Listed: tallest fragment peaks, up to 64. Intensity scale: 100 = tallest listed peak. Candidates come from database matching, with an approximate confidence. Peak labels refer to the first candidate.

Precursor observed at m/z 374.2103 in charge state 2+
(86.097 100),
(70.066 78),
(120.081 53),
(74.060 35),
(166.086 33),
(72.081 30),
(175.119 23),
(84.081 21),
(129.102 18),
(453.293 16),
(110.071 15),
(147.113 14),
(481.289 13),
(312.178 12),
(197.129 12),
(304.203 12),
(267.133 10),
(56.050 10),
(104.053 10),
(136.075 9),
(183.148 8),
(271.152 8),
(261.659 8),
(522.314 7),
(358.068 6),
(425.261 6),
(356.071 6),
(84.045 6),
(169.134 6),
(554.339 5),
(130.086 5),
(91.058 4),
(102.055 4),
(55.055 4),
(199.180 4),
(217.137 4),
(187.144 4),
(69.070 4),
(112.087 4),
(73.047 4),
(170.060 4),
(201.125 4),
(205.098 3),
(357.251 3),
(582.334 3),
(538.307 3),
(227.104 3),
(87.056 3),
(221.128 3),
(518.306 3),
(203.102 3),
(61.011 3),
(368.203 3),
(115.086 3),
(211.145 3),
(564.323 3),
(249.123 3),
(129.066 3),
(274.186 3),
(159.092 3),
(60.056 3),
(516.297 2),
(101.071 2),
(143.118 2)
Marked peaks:
  166.086 y1
  267.133 y2
  271.152 b3
  368.203 b4
  481.289 b5
  582.334 b6
  249.123 y2-H2O
  564.323 b6-H2O
  453.293 a5
  554.339 a6
  183.148 internal-PI-CO
  211.145 internal-PI
  70.066 imm(P)
  74.060 imm(T)
  86.097 imm(L/I)
  112.087 imm(R-NH3)
  120.081 imm(F)
Rank 1: RGGPITF
Chance of being right: 40%

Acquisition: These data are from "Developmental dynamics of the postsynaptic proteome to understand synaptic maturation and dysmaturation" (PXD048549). The study's record names Callithrix jacchus and Mus musculus. The sample: health: normal; time: adult; extract: postsynaptic density fraction. Proteins were proteolysed with trypsin. The measurements used Q Exactive HF-X as the mass spectrometer and HCD for fragmentation.